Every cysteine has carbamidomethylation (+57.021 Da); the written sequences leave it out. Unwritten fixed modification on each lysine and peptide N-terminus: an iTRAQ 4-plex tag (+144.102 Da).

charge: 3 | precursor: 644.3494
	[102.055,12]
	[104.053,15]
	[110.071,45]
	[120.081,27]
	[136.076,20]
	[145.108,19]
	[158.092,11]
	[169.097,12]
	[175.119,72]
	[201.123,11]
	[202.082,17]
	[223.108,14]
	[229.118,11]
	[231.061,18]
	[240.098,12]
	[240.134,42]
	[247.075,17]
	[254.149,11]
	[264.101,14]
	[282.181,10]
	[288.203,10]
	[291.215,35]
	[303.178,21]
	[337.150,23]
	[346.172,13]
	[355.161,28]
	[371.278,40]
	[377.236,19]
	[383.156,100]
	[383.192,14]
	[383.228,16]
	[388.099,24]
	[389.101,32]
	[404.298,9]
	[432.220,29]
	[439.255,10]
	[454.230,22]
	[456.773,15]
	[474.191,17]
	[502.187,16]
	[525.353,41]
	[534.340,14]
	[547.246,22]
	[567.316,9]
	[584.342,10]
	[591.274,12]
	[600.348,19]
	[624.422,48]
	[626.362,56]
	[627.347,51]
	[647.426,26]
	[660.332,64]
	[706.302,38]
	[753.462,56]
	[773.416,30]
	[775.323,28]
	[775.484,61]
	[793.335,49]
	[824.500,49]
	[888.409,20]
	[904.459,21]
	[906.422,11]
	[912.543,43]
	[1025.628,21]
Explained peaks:
175.119: y1
534.340: y4
647.426: y5
775.484: y6
912.543: y7
456.773: y7(2+)
1025.628: y8
591.274: b4
706.302: b5
793.335: b6
906.422: b7
158.092: y1-NH3
775.323: b6-H2O
888.409: b7-H2O
102.055: immonium E
110.071: immonium H
120.081: immonium F
145.108: whole tag
Putative peptide: SETEDSILHQLFIVR
Probability: 99%
Alternative assignments: none
Modifications: only the fixed ones | Bonds covered: 9 of 14 | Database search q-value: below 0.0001 | Protein: DCC-interacting protein 13-alpha (Appl1, Q8K3H0) | Organism: Mus musculus | Order taken from the database: S1-E4, F12-V14

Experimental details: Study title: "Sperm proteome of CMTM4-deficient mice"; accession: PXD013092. Sample origin: Mus musculus. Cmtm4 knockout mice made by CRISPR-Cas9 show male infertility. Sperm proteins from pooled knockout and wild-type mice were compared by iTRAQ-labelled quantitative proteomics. Enzyme used for proteolysis: trypsin. For these measurements the instrument was Q Exactive.